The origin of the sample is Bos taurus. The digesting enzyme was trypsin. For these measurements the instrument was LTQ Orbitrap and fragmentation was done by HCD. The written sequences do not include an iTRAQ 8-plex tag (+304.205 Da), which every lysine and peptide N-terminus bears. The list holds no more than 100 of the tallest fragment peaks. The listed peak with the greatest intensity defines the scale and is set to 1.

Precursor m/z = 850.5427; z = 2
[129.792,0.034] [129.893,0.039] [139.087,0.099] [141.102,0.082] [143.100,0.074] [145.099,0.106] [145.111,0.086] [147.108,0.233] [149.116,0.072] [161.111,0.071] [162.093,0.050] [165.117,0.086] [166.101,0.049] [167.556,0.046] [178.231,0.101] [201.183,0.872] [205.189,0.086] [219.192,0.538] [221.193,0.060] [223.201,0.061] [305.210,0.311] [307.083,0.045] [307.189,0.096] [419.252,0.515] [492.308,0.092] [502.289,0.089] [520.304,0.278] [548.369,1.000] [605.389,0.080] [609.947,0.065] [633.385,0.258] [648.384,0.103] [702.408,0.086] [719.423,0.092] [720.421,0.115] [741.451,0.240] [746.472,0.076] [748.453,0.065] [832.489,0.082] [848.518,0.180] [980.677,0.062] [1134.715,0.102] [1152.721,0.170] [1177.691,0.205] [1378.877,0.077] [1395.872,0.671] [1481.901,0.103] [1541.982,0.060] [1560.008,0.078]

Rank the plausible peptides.
TNISKPK, fairly high

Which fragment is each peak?
y2 +PK (548.369), y3 +K (980.677), b2 +TN (520.304), b3 +I (633.385), b4 +S (720.421), b5 +K (1152.721), b2-H2O (502.289), b4-H2O (702.408), b5-H2O (1134.715), a2 (492.308), a3 (605.389)